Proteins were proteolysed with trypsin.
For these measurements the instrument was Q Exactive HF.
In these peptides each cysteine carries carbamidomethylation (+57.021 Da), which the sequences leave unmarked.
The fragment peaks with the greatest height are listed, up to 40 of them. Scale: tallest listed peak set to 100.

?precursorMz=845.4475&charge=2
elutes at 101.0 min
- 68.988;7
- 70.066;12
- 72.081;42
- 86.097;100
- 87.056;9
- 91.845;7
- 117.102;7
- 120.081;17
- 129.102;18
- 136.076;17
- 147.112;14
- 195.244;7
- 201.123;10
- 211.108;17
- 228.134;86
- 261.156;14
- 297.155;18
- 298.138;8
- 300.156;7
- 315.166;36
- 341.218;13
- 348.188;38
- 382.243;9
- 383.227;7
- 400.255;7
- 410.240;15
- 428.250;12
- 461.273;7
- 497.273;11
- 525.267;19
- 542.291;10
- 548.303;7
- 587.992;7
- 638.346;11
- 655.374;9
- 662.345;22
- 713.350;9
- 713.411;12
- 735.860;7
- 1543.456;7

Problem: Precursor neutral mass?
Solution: Take the m/z, subtract 1.00728, multiply what remains by 2, and you get 1688.880 Da.

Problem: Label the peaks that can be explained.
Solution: [(147.112, "y1"), (261.156, "y2"), (348.188, "y3"), (461.273, "y4"), (548.303, "y5"), (662.345, "y6"), (228.134, "b2"), (315.166, "b3"), (428.250, "b4"), (542.291, "b5"), (655.374, "b6"), (129.102, "y1-H2O"), (211.108, "b2-NH3"), (297.155, "b3-H2O"), (298.138, "b3-NH3"), (410.240, "b4-H2O"), (525.267, "b5-NH3"), (638.346, "b6-NH3"), (400.255, "a4"), (201.123, "int(SL)"), (341.218, "int(LNL)"), (86.097, "immonium L/I"), (87.056, "immonium N")]

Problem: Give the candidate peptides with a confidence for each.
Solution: LNSLNLEMINSLSNK
Probability: 99%

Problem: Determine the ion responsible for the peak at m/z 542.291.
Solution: The peak at m/z 542.291 comes from b5, that is, the first 5 residues (LNSLN), charge 1+.

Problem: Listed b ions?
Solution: b2, b3, b4, b5 and b6.

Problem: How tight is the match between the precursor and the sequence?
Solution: Calculated m/z 845.4456 implies an error of +2.2 ppm.